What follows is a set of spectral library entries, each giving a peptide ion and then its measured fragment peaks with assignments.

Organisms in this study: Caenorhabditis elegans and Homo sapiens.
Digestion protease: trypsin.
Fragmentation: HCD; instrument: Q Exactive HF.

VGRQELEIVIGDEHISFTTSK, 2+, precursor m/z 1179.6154
Mz=175.118; y=11
Mz=193.633; y=8
Mz=205.781; y=8
Mz=234.145; y=13; ann=y_2
Mz=252.550; y=8
Mz=301.778; y=8
Mz=303.626; y=17
Mz=303.668; y=40
Mz=313.194; y=11; ann=b_3
Mz=319.527; y=8
Mz=335.194; y=12; ann=y_3
Mz=341.869; y=8
Mz=436.239; y=31; ann=y_4
Mz=472.826; y=8
Mz=570.296; y=20; ann=b_5
Mz=583.309; y=23; ann=y_5
Mz=665.325; y=10
Mz=670.339; y=100; ann=y_6
Mz=683.385; y=13; ann=b_6
Mz=767.998; y=10
Mz=774.426; y=10
Mz=783.425; y=24; ann=y_7
Mz=788.412; y=37; ann=b_14++
Mz=812.430; y=39; ann=b_7
Mz=844.955; y=22; ann=b_15++
Mz=879.466; y=27; ann=b_16-H2O++
Mz=888.472; y=16; ann=b_16++
Mz=920.484; y=23; ann=y_8
Mz=925.509; y=32; ann=b_8
Mz=952.997; y=16; ann=b_17-H2O++
Mz=1003.521; y=11; ann=b_18-H2O++
Mz=1004.029; y=17; ann=b_18-NH3++
Mz=1024.582; y=45; ann=b_9
Mz=1045.034; y=11
Mz=1049.512; y=42; ann=y_9
Mz=1050.540; y=13
Mz=1054.022; y=13
Mz=1054.541; y=15; ann=b_19-NH3++
Mz=1107.068; y=11
Mz=1109.661; y=14
Mz=1116.071; y=11
Mz=1137.672; y=54; ann=b_10
Mz=1161.600; y=10
Mz=1170.625; y=34; ann=prec-H2O++
Mz=1188.640; y=23
Mz=1219.653; y=16
Mz=1221.593; y=36; ann=y_11
Mz=1309.713; y=78; ann=b_12
Mz=1334.665; y=21; ann=y_12
Mz=1335.638; y=16
Mz=1433.719; y=14; ann=y_13
Mz=1434.697; y=10
Mz=1438.763; y=33; ann=b_13
Mz=1439.742; y=26
Mz=1546.797; y=14; ann=y_14
Mz=1547.841; y=12
Mz=1575.819; y=24; ann=b_14
Mz=1660.911; y=17; ann=a_15
Mz=1661.903; y=20; ann=a_15 iso1
Mz=1687.909; y=28
Mz=1688.866; y=44; ann=b_15
Mz=1689.908; y=34
Mz=1894.998; y=12
Match confidence: high

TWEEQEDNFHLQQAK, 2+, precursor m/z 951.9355
Mz=132.081; y=28
Mz=136.062; y=8
Mz=136.075; y=7
Mz=147.112; y=25; ann=y_1
Mz=159.091; y=20; ann=immonium W
Mz=175.119; y=11
Mz=187.087; y=30
Mz=187.103; y=7
Mz=200.138; y=7; ann=y_2-H2O
Mz=217.137; y=8
Mz=218.150; y=22; ann=y_2
Mz=222.300; y=7
Mz=240.096; y=8; ann=internal-EQ-H2O
Mz=241.081; y=15; ann=internal-EE-H2O
Mz=243.111; y=8
Mz=245.131; y=12
Mz=258.109; y=11; ann=internal-EQ
Mz=259.091; y=9; ann=internal-EE
Mz=260.139; y=100; ann=a_2
Mz=288.134; y=86; ann=b_2
Mz=299.101; y=6
Mz=300.121; y=9
Mz=303.629; y=28
Mz=303.672; y=20
Mz=316.129; y=17; ann=internal-WE
Mz=328.197; y=11; ann=y_3-H2O
Mz=329.181; y=18; ann=y_3-NH3
Mz=346.209; y=18; ann=y_3
Mz=348.647; y=6
Mz=369.141; y=10
Mz=387.145; y=7
Mz=399.165; y=11; ann=b_3-H2O
Mz=408.308; y=6
Mz=417.176; y=26; ann=b_3
Mz=445.175; y=8
Mz=456.252; y=12; ann=y_4-H2O
Mz=457.240; y=24; ann=y_4-NH3
Mz=474.266; y=24; ann=y_4
Mz=546.216; y=15; ann=b_4
Mz=564.275; y=7
Mz=587.351; y=31; ann=y_5
Mz=588.340; y=10
Mz=670.810; y=9; ann=y_11-NH3++
Mz=724.413; y=35; ann=y_6
Mz=759.329; y=7
Mz=799.361; y=8; ann=y_13-H2O++
Mz=871.476; y=11; ann=y_7
Mz=884.389; y=10
Mz=888.335; y=13
Mz=985.517; y=19; ann=y_8
Mz=1013.435; y=9
Mz=1100.551; y=22; ann=y_9
Mz=1141.510; y=10
Mz=1229.589; y=29; ann=y_10
Mz=1340.645; y=15
Mz=1357.656; y=11; ann=y_11
Mz=1358.638; y=10
Mz=1486.673; y=20; ann=y_12
Mz=1487.715; y=11
Mz=1598.703; y=11; ann=y_13-NH3
Mz=1599.729; y=8
Mz=1615.758; y=12
Mz=1616.744; y=18
Match confidence: high